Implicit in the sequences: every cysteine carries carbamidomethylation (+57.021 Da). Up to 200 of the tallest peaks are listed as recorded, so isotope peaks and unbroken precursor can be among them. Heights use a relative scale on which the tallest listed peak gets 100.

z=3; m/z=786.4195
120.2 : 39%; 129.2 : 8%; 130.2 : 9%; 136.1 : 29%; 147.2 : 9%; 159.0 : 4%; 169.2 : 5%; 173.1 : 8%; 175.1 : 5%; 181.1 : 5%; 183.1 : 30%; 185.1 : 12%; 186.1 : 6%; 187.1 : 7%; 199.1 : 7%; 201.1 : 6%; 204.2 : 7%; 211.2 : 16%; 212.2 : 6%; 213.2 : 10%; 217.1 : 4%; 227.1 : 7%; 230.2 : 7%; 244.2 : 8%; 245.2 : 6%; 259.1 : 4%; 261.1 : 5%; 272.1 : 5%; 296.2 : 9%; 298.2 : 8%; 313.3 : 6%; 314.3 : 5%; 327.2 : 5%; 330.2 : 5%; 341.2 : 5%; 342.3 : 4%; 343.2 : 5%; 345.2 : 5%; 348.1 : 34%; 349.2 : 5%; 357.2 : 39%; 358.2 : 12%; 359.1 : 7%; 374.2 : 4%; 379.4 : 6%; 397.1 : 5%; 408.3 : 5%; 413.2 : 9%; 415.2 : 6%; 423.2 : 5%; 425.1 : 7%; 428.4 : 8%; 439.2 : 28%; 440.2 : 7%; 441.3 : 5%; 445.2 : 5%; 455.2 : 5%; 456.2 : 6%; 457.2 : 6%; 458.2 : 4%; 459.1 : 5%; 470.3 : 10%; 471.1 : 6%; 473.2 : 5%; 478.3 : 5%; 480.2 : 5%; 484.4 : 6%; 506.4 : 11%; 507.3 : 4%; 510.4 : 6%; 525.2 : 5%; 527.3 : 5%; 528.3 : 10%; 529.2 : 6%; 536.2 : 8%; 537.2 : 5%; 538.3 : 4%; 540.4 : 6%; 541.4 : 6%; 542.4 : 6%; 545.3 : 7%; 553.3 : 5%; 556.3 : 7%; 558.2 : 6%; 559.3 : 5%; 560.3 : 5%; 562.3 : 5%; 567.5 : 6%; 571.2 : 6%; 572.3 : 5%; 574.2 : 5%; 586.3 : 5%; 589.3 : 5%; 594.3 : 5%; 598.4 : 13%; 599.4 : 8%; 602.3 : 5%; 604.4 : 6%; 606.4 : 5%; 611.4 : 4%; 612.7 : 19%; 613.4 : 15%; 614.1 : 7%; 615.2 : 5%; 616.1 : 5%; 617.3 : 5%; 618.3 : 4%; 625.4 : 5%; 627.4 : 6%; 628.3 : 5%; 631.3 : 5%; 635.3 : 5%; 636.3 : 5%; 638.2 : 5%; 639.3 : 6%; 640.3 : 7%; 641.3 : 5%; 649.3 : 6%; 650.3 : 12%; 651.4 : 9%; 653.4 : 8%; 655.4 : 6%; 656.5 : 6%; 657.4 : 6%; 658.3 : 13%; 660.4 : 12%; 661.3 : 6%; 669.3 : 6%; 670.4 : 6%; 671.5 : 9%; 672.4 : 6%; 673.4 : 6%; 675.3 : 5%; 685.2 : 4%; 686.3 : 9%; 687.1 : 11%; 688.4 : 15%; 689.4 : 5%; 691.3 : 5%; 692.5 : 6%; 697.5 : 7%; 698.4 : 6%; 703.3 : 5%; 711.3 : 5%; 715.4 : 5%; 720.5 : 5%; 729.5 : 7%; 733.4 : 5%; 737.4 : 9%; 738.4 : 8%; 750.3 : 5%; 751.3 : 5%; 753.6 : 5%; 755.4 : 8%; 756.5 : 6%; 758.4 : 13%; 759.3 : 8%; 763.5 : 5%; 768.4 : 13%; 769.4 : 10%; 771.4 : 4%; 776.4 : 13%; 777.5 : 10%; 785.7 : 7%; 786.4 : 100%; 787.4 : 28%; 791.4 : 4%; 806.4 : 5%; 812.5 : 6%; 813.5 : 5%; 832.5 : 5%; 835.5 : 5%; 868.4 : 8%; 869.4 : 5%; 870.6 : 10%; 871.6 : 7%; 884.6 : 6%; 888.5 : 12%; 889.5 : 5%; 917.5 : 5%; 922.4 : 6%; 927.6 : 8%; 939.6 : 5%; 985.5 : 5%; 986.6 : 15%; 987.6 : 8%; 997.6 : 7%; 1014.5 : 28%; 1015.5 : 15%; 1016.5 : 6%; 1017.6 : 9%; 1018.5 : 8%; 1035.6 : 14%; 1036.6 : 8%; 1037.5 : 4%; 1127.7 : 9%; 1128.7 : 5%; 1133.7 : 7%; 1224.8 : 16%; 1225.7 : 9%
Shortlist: {"VISTPPT(+79.97)PIFPISDDVGAIPIK": "50%", "VIST(+79.97)PPTPIFPISDDVGAIPIK": "40%", "VIS(+79.97)TPPTPIFPISDDVGAIPIK": "10%"}
Source protein: Receptor-type tyrosine-protein phosphatase zeta (PTPRZ1, P23471) | Measured neutral mass: 2356.237 Da
Matched peaks for the leading candidate: y3 357.2, imm F 120.2, y10 1014.5, y12^2 612.7, y12 1224.8, b9 986.6, y10+i 1015.5, b10-H3PO4 1035.6, y6 598.4, b7-H2O 758.4, b7 776.4, b9-H3PO4 888.5, a2 185.1, y3+i 358.2, b2 213.2, y4 470.3, y12+i 1225.7, y1 147.2, y11 1127.7, b9+i 987.6, b7-H2O+i 759.3, b10-H3PO4+i 1036.6, y9 927.6, y7 697.5, b10 1133.7, y5 541.4, y8 812.5, b9-H3PO4+i 889.5, y11+i 1128.7, y15^2 791.4

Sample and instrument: Sample origin: Homo sapiens. Conditions of this sample: material: fresh frozen brain tissue; clinical group: normal brain. Mass spectrometer used: Orbitrap Fusion Lumos. Fragment tolerance: 0.5 m/z.